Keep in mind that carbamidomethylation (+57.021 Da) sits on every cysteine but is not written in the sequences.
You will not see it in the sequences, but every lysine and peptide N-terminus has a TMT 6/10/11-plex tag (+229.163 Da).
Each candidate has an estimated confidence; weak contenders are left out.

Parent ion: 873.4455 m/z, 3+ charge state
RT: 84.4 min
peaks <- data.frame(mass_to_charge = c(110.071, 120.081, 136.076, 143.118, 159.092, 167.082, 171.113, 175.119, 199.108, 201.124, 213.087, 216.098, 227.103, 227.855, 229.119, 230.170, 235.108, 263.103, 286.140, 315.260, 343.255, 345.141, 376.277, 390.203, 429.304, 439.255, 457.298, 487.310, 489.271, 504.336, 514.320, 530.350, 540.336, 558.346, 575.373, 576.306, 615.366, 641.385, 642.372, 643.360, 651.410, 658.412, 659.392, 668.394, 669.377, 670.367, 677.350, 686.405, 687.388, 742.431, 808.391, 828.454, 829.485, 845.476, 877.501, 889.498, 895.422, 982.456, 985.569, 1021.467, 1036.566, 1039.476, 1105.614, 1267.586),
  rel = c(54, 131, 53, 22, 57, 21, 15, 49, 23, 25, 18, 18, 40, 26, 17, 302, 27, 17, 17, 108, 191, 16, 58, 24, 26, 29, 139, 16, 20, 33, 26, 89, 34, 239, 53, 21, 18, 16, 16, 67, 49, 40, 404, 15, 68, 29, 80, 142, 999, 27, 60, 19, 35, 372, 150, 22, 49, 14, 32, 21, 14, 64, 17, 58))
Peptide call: CVSTMSSGIDFVDIPEFQK
Assignment confidence: 0.99
Mods: only the fixed ones
Theoretical neutral mass: 2617.3174 Da
Bonds covered: 14 of 18
From protein: Glyoxylate reductase/hydroxypyruvate reductase (CCG31673, Q9VII9)
Location: 77-95
Precursor neutral mass: 2617.315 Da
Identified fragments:
120.08 → imm F
230.17 → cleaved tag
376.28 → y1
390.20 → b1
439.26 → y5^2+
487.31 → y2-NH3
489.27 → b2
504.34 → y2
576.31 → b3
651.41 → y3
677.35 → b4
808.39 → b5
877.50 → y5
895.42 → b6
982.46 → b7
1021.47 → b8-H2O
1039.48 → b8
1105.61 → y7
1267.59 → b10

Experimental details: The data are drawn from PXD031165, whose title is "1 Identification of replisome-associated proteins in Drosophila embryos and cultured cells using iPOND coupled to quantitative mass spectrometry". Organism: Drosophila melanogaster. Conditions of this sample: extract: iPOND streptavidin pull-down of EdU-labelled nascent chromatin; multiplexed conditions: EdU pulse and thymidine chase replicates. Proteolysis: trypsin. The experiment used HCD for fragmentation.